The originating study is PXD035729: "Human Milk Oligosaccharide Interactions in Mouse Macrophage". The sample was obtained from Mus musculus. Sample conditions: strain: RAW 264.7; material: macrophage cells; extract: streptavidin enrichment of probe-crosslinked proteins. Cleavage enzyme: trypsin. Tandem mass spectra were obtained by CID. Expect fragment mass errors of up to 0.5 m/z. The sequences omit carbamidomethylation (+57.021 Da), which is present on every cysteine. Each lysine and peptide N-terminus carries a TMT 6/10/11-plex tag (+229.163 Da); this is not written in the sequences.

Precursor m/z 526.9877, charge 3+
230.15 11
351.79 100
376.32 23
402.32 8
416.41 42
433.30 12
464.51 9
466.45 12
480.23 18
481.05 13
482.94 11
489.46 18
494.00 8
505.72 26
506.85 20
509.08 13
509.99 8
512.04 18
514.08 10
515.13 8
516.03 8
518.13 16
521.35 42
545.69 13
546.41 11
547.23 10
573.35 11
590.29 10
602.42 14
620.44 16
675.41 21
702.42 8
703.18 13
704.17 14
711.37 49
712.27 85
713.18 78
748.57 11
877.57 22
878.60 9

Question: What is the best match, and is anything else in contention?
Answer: {"KDEQMLK": "almost certain"}

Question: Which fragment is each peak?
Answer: 351.79 b_2(2+), 376.32 y_1, 416.41 b_3(2+), 480.23 b_4(2+), 489.46 y_2, 521.35 prec-H2O(3+), 602.42 b_6(2+) or y_3-H2O, 620.44 y_3, 702.42 b_2, 748.57 y_4, 877.57 y_5, 878.60 y_5 isotope